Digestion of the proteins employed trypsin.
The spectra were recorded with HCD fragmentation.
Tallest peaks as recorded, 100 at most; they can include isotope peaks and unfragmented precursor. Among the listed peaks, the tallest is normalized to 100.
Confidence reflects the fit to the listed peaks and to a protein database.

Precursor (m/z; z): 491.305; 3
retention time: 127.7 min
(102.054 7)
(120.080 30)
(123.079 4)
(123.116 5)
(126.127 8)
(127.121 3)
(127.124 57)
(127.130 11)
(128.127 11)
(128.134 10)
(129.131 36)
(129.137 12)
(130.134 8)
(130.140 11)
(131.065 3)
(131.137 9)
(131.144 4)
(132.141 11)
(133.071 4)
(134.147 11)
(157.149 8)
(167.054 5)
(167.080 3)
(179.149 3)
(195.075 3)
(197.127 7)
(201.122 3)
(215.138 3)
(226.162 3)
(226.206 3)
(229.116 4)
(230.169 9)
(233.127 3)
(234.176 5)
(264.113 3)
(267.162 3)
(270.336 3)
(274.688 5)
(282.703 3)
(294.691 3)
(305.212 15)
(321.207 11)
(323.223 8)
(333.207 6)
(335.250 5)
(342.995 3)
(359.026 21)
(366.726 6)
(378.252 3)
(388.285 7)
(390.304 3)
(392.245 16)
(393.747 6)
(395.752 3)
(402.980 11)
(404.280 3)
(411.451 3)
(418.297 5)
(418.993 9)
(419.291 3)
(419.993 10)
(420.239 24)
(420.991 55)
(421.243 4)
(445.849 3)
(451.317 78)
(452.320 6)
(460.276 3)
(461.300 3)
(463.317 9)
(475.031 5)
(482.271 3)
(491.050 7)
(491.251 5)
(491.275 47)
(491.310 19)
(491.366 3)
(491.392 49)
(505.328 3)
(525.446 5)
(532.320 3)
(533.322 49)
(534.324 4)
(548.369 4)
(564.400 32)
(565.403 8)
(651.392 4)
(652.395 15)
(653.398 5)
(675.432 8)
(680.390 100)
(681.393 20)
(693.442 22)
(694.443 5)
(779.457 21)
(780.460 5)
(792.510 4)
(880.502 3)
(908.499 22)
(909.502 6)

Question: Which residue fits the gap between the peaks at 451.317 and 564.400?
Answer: Gap 113.083: leucine or isoleucine (L/I), residue mass 113.084.

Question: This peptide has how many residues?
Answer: The peptide has 7 residues.

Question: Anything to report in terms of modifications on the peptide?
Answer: Yes, as follows: a TMTpro tag on the N-terminus and a TMTpro tag on K7.

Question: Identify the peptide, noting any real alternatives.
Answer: (tmtpro)-DLFVELK(tmtpro)
Confidence: 0.95

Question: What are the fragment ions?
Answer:
- 102.054: immonium E
- 120.080: immonium F
- 126.127: tag reporter
- 127.121: tag reporter
- 127.124: tag reporter
- 127.130: tag reporter
- 128.127: tag reporter
- 128.134: tag reporter
- 129.131: tag reporter
- 129.137: tag reporter
- 130.134: tag reporter
- 130.140: tag reporter
- 131.137: tag reporter
- 131.144: tag reporter
- 132.141: tag reporter
- 134.147: tag reporter
- 201.122: int. VE-28
- 226.162: y1^2
- 229.116: int. VE
- 282.703: y2^2
- 305.212: cleaved tag
- 392.245: a1
- 420.239: b1
- 421.243: b1 M+1
- 451.317: y1
- 452.320: y1 M+1
- 505.328: a2
- 533.322: b2
- 534.324: b2 M+1
- 564.400: y2
- 565.403: y2 M+1
- 652.395: a3
- 653.398: a3 M+1
- 675.432: y3-18
- 680.390: b3
- 681.393: b3 M+1
- 693.442: y3
- 694.443: y3 M+1
- 779.457: b4
- 780.460: b4 M+1
- 792.510: y4
- 880.502: a5
- 908.499: b5
- 909.502: b5 M+1